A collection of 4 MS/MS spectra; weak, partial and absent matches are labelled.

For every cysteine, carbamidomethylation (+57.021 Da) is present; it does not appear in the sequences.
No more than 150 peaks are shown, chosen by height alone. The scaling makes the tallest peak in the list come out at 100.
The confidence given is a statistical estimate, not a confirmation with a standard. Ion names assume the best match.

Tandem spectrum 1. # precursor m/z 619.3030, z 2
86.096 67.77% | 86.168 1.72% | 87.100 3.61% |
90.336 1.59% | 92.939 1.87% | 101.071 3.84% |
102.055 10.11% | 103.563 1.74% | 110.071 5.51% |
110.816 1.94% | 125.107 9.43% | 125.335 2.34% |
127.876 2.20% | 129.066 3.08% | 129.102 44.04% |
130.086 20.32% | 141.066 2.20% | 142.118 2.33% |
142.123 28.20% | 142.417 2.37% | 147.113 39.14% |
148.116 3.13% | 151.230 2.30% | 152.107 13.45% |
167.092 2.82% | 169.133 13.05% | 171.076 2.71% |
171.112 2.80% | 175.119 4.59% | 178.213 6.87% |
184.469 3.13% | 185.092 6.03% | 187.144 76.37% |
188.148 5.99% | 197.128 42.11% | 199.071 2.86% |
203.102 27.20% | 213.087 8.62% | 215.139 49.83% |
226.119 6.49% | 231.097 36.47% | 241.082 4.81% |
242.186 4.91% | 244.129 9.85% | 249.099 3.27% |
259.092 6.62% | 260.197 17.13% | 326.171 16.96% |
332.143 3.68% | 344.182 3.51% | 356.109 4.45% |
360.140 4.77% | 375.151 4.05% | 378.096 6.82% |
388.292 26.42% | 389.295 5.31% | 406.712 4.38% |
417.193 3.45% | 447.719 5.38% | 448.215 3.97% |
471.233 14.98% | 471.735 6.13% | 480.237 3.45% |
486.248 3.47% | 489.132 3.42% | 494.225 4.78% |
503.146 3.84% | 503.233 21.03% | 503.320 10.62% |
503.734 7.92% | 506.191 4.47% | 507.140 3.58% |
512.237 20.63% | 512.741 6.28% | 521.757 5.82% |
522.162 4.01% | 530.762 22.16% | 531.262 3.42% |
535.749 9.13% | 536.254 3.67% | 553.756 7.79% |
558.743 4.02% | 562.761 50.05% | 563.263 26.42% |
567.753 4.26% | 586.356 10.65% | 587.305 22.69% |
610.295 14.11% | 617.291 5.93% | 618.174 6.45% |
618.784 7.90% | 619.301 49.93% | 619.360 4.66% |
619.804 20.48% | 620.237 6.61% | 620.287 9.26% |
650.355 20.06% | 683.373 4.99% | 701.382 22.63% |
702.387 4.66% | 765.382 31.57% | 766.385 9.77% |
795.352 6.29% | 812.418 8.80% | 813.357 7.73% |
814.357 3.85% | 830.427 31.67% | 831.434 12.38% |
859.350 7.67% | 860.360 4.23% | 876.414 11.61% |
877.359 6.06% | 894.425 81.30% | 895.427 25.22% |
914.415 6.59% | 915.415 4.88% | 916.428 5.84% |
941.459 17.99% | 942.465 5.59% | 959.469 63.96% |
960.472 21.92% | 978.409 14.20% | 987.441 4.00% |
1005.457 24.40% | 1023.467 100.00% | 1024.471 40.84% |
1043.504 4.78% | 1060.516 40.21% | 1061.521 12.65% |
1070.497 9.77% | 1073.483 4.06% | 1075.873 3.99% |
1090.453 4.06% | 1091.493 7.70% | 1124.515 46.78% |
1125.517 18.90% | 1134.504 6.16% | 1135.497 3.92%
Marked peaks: 86.096 immonium L/I, 87.100 immonium L/I M+1, 102.055 immonium E, 129.102 y1-H2O, 130.086 y1-NH3, 147.113 y1, 148.116 y1 M+1, 187.144 a2, 188.148 a2 M+1, 197.128 b2-H2O, 203.102 internal TE-CO, 213.087 internal TE-H2O, 215.139 b2, 231.097 internal TE, 241.082 internal EE-H2O, 242.186 y2-H2O, 244.129 internal DK, 259.092 internal EE, 260.197 y2, 326.171 b3-H2O, 344.182 b3, 360.140 internal TEE, 378.096 internal DM[+15.9949]D, 388.292 y3, 389.295 y3 M+1, 447.719 y7^2, 448.215 y7^2 M+1, 480.237 y8-CH4SO^2, 503.233 y8-H2O^2, 503.320 y4, 503.734 y8-H2O^2 M+1, 506.191 internal DM[+15.9949]DK, 507.140 internal EDM[+15.9949]D, 512.237 y8^2, 512.741 y8^2 M+1, 530.762 y9-CH4SO^2, 531.262 y9-CH4SO^2 M+1, 553.756 y9-H2O^2, 562.761 y9^2, 563.263 y9^2 M+1, 586.356 y5-CH4SO, 587.305 p-CH4SO^2, 610.295 p-H2O^2, 619.301 p^2, 619.804 p^2 M+1, 650.355 y5, 701.382 y6-CH4SO, 702.387 y6-CH4SO M+1, 765.382 y6, 766.385 y6 M+1, 830.427 y7-CH4SO, 831.434 y7-CH4SO M+1, 876.414 y7-H2O, 894.425 y7, 895.427 y7 M+1, 914.415 b8-CH4SO, 915.415 b8-CH4SO M+1, 959.469 y8-CH4SO, 960.472 y8-CH4SO M+1, 978.409 b8, 1005.457 y8-H2O, 1023.467 y8, 1024.471 y8 M+1, 1060.516 y9-CH4SO, 1061.521 y9-CH4SO M+1, 1073.483 b9-H2O, 1091.493 b9, 1124.515 y9, 1125.517 y9 M+1
Interpretation: LTEEDM[+15.9949]DKLK 99%
Mods: oxidation on M6
Monoisotopic mass: 1236.5908 Da
Precursor mass error: +0.5 ppm

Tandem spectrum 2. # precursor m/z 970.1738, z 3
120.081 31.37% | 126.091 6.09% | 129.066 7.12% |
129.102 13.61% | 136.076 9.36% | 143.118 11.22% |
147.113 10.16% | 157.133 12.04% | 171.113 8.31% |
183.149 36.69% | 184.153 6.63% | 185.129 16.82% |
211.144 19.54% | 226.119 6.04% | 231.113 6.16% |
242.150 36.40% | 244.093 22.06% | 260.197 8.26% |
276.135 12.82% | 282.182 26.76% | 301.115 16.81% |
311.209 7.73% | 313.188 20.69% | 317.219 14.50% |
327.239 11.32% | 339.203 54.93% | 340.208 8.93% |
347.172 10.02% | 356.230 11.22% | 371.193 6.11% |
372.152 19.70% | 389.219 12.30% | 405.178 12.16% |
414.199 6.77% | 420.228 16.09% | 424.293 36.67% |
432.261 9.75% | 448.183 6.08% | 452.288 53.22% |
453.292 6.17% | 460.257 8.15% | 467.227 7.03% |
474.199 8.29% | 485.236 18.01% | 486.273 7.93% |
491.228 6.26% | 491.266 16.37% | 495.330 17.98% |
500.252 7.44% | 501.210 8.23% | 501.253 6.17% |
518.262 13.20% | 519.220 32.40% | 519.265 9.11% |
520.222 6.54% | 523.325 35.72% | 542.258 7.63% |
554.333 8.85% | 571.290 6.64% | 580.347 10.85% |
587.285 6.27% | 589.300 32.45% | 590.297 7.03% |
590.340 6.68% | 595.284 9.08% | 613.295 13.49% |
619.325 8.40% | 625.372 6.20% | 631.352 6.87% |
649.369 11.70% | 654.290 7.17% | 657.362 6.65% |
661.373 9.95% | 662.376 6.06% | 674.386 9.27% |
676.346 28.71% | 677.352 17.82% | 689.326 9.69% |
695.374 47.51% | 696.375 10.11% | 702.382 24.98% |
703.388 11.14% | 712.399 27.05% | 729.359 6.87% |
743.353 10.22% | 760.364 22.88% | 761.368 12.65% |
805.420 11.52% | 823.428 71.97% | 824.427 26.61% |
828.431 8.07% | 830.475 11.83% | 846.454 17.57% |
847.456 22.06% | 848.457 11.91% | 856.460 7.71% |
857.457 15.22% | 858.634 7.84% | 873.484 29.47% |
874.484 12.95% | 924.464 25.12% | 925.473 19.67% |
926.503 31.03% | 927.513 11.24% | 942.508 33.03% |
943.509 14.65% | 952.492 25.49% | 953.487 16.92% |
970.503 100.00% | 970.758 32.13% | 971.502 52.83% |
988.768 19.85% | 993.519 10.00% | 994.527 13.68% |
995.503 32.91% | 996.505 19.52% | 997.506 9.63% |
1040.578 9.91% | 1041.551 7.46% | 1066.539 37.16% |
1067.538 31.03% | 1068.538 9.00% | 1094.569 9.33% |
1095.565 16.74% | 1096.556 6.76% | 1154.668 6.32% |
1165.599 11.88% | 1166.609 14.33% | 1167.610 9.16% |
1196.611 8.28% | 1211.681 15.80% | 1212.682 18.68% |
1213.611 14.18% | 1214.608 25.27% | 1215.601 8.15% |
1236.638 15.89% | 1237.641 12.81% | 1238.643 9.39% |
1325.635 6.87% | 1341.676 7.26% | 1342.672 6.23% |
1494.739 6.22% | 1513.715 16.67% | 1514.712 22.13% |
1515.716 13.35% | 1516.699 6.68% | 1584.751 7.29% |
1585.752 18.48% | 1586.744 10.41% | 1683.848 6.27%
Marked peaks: no ion series assigned
Interpretation: unknown

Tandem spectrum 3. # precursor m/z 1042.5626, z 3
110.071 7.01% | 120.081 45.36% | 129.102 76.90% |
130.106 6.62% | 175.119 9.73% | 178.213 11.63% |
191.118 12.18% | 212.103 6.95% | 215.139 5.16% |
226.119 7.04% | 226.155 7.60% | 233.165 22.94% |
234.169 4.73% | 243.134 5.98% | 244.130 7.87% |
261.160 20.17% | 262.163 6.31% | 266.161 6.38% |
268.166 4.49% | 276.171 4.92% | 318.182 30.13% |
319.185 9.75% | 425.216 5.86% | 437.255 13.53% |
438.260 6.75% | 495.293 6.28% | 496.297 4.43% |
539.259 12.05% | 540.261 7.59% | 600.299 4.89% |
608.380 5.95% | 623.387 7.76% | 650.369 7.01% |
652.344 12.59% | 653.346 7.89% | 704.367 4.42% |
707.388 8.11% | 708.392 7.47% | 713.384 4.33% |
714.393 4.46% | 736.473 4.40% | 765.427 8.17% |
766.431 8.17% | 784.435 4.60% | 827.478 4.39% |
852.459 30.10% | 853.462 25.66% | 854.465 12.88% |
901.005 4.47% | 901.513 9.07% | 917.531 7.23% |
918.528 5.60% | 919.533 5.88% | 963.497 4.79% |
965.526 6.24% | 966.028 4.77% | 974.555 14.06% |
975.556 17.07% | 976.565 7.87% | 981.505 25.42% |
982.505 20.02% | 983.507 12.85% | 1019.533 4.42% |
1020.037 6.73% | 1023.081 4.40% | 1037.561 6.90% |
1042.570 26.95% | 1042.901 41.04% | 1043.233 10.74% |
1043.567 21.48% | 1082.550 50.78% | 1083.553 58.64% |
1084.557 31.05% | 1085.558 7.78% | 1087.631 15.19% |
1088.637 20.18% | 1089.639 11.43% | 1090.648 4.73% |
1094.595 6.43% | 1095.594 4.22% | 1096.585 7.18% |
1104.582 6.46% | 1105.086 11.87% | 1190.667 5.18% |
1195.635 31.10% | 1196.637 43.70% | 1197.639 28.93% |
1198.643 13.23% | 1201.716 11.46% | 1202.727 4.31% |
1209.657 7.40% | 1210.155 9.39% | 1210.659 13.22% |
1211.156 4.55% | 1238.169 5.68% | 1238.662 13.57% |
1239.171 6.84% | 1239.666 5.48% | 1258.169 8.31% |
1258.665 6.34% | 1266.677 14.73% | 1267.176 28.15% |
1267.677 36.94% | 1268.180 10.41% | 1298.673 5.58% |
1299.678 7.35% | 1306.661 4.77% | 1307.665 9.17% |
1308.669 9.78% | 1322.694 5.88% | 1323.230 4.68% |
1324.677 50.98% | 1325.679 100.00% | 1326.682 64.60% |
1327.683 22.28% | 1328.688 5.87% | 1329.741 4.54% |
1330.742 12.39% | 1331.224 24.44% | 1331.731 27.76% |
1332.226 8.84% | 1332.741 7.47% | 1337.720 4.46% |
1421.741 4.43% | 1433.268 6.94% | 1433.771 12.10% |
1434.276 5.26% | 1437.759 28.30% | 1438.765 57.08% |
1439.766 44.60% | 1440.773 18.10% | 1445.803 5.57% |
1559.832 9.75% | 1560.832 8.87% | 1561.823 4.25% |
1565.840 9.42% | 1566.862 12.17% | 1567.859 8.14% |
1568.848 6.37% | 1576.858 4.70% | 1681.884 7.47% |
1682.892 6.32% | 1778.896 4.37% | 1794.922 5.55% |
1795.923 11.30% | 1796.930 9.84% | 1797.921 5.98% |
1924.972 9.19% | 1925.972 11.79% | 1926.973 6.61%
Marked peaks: 120.081 immonium F, 175.119 y1, 212.103 internal GGP, 215.139 internal LT, 233.165 a2, 234.169 a2 M+1, 243.134 internal LE, 244.130 internal DK, 261.160 b2, 262.163 b2 M+1, 268.166 internal GPL, 276.171 internal FK, 318.182 b3, 319.185 b3 M+1, 425.216 y3, 539.259 y4, 540.261 y4 M+1, 623.387 internal PLGLLE, 650.369 b6, 652.344 y5, 653.346 y5 M+1, 707.388 b7, 708.392 b7 M+1, 714.393 b14-NH3^2, 765.427 y6, 766.431 y6 M+1, 852.459 y7, 853.462 y7 M+1, 854.465 y7 M+2, 901.005 b17^2, 901.513 b17^2 M+1, 917.531 b9, 918.528 b9 M+1, 919.533 b9 M+2, 963.497 y8-H2O, 965.526 b18^2, 966.028 b18^2 M+1, 974.555 b10, 975.556 b10 M+1, 976.565 b10 M+2, 981.505 y8, 982.505 y8 M+1, 983.507 y8 M+2, 1019.533 y17^2, 1020.037 y17^2 M+1, 1082.550 y9, 1083.553 y9 M+1, 1084.557 y9 M+2, 1085.558 y9 M+3, 1087.631 b11, 1088.637 b11 M+1, 1089.639 b11 M+2, 1090.648 b11 M+3, 1104.582 y19^2, 1105.086 y19^2 M+1, 1195.635 y10, 1196.637 y10 M+1, 1197.639 y10 M+2, 1198.643 y10 M+3, 1209.657 y21^2, 1210.155 y21^2 M+1, 1210.659 y21^2 M+2, 1211.156 y21^2 M+3, 1238.169 y22^2, 1238.662 y22^2 M+1, 1239.171 y22^2 M+2, 1239.666 y22^2 M+3, 1258.169 y23-NH3^2, 1258.665 y23-NH3^2 M+1, 1266.677 y23^2, 1267.176 y23^2 M+1, 1267.677 y23^2 M+2, 1268.180 y23^2 M+3, 1306.661 y11-H2O, 1307.665 y11-NH3, 1308.669 y11-NH3 M+1, 1324.677 y11, 1325.679 y11 M+1, 1326.682 y11 M+2, 1327.683 y11 M+3, 1329.741 b13, 1330.742 b13 M+1, 1437.759 y12, 1438.765 y12 M+1, 1439.766 y12 M+2, 1440.773 y12 M+3, 1559.832 b15, 1560.832 b15 M+1, 1561.823 b15 M+2, 1565.840 y13, 1566.862 y13 M+1, 1567.859 y13 M+2, 1568.848 y13 M+3, 1778.896 y15-NH3, 1795.923 y15, 1796.930 y15 M+1, 1797.921 y15 M+2, 1924.972 y16, 1925.972 y16 M+1, 1926.973 y16 M+2
Interpretation: LFGFKGGPLGLLEN[+0.9840]DKIELTESLINSYR isolated at M+1 99%
Mods: deamidation on N14
Monoisotopic mass: 3123.6492 Da

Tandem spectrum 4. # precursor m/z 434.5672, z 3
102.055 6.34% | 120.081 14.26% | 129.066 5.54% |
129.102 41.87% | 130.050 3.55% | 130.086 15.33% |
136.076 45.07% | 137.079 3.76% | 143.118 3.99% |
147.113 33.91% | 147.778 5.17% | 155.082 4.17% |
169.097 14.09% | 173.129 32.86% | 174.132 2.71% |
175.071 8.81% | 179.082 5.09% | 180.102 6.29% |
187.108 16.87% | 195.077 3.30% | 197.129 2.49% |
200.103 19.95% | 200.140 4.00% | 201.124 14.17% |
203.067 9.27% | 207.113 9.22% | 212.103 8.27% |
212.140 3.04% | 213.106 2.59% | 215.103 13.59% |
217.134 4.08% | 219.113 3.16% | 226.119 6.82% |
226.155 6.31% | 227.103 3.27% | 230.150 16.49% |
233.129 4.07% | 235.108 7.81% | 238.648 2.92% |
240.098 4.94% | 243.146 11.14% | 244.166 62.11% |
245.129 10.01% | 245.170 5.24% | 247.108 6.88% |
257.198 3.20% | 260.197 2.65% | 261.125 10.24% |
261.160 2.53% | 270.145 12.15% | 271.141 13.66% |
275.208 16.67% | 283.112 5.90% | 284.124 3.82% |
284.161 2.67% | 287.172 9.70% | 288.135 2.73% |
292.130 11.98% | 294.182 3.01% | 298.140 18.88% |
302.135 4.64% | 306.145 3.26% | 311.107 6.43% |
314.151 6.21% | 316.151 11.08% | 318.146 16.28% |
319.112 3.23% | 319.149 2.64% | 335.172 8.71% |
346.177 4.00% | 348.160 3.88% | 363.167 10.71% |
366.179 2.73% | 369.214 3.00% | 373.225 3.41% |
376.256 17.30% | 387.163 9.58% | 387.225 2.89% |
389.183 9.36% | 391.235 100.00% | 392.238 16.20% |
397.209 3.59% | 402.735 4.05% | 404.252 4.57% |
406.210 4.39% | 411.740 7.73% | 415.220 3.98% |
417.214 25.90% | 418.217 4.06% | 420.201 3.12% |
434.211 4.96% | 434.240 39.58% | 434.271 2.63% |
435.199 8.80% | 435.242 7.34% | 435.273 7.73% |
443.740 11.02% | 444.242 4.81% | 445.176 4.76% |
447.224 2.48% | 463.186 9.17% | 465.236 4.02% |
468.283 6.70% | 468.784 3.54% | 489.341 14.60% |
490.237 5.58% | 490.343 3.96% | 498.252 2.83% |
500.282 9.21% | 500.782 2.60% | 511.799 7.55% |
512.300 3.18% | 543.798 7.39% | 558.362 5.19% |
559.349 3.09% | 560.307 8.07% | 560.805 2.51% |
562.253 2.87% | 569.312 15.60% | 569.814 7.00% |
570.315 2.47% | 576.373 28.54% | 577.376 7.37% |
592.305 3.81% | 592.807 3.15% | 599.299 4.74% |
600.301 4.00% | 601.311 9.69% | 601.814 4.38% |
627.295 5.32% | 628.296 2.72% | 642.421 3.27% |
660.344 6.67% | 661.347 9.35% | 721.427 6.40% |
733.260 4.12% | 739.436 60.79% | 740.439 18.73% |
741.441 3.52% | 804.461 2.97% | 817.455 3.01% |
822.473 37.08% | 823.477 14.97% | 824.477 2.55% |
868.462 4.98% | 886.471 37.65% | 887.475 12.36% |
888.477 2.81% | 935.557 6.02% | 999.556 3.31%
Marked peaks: 129.102 y1-H2O, 130.086 y1-NH3, 136.076 immonium Y, 137.079 immonium Y M+1, 147.113 y1, 187.108 a2, 215.103 b2, 257.198 y2-H2O, 275.208 y2, 284.124 b3-H2O, 298.140 internal DSL-H2O, 302.135 b3, 316.151 internal DSL, 348.160 internal SLM[+15.9949], 376.256 y3, 387.225 a4, 397.209 b4-H2O, 411.740 y7-CH4SO^2, 415.220 b4, 443.740 y7^2, 444.242 y7^2 M+1, 463.186 internal DSLM[+15.9949], 465.236 internal YSLT, 468.283 y8-CH4SO^2, 468.784 y8-CH4SO^2 M+1, 489.341 y4, 490.343 y4 M+1, 498.252 b5-CH4SO, 500.282 y8^2, 500.782 y8^2 M+1, 511.799 y9-CH4SO^2, 512.300 y9-CH4SO^2 M+1, 543.798 y9^2, 558.362 y5-H2O, 559.349 y5-NH3, 562.253 b5, 569.312 y10-CH4SO^2, 569.814 y10-CH4SO^2 M+1, 570.315 y10-CH4SO^2 M+2, 576.373 y5, 577.376 y5 M+1, 592.305 y10-H2O^2, 592.807 y10-H2O^2 M+1, 601.311 y10^2, 601.814 y10^2 M+1, 721.427 y6-H2O, 739.436 y6, 740.439 y6 M+1, 741.441 y6 M+2, 822.473 y7-CH4SO, 823.477 y7-CH4SO M+1, 824.477 y7-CH4SO M+2, 868.462 y7-H2O, 886.471 y7, 887.475 y7 M+1, 888.477 y7 M+2, 935.557 y8-CH4SO, 999.556 y8
Interpretation: VDSLM[+15.9949]YSLTKK isolated at M+1 99%
Mods: oxidation on M5
Monoisotopic mass: 1299.6744 Da

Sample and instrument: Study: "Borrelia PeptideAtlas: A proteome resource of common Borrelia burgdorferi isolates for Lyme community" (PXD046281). The sample was obtained from Borreliella burgdorferi. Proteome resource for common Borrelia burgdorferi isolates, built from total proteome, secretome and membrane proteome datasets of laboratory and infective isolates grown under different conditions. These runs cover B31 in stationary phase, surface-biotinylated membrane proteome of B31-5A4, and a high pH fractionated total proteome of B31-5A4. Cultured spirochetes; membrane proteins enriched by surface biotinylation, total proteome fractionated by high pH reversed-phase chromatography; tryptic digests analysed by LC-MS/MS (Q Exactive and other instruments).